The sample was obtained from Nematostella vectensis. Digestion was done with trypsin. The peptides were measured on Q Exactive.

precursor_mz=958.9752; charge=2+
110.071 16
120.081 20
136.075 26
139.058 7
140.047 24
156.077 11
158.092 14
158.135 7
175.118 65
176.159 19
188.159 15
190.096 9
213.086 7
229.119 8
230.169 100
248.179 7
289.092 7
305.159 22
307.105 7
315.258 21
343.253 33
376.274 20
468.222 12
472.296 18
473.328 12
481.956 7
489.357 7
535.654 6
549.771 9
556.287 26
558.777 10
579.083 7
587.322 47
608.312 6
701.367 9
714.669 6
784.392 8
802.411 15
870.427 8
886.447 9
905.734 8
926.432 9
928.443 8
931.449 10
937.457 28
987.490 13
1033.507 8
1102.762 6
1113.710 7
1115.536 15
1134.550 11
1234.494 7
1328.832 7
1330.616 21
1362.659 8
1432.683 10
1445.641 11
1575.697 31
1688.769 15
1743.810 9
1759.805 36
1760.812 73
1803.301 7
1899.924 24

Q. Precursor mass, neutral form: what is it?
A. The expression (m/z − 1.00728) × 2 evaluates to 1915.936 Da.

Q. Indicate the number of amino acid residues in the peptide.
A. Peptide length = 14 residues.

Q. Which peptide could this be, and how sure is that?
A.
#1 [TMT6plex]-LEDNTETTVEAYFR 99%

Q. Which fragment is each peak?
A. 175.118 [y1] | 556.287 [y4] | 784.392 [y6] | 1115.536 [y9] | 1330.616 [y11] | 1445.641 [y12] | 343.253 [b1] | 472.296 [b2] | 587.322 [b3] | 701.367 [b4] | 802.411 [b5] | 931.449 [b6] | 1432.683 [b11] | 158.092 [y1-17] | 305.159 [y2-17] | 468.222 [y3-17] | 315.258 [a1] | 120.081 [F immonium] | 136.075 [Y immonium] | 230.169 [tag ion]